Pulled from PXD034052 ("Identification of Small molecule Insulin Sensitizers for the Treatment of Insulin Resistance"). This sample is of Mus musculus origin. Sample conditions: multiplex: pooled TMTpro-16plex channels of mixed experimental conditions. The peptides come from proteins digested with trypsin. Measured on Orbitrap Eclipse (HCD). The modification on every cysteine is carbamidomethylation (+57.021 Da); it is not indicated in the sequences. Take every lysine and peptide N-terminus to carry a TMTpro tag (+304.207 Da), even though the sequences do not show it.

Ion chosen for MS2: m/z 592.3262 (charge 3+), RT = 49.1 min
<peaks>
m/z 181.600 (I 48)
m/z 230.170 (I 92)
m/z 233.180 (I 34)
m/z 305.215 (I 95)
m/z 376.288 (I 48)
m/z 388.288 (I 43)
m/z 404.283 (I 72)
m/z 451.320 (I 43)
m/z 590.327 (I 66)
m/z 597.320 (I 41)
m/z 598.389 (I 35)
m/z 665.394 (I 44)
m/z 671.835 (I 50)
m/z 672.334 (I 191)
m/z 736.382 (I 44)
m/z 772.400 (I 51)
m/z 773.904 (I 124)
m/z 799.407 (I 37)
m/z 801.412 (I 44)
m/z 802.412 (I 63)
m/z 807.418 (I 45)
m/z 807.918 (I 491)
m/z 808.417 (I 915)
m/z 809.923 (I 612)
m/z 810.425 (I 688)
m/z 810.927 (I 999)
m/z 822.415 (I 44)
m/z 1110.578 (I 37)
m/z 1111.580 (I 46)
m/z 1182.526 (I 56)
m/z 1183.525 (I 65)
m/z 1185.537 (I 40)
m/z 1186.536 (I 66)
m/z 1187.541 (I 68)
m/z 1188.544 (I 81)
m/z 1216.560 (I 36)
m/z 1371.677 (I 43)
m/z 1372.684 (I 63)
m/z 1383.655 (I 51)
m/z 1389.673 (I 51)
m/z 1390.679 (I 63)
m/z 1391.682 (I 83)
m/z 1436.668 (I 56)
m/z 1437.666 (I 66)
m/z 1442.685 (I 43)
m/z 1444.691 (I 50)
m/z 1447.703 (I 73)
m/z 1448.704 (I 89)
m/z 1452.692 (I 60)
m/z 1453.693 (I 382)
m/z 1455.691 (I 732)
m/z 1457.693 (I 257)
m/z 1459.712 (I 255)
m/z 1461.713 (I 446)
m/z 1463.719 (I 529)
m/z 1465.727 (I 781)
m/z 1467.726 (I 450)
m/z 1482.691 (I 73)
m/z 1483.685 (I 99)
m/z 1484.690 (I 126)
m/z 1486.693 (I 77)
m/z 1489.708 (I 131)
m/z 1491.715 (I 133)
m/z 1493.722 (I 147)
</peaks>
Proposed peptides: no peptide assigned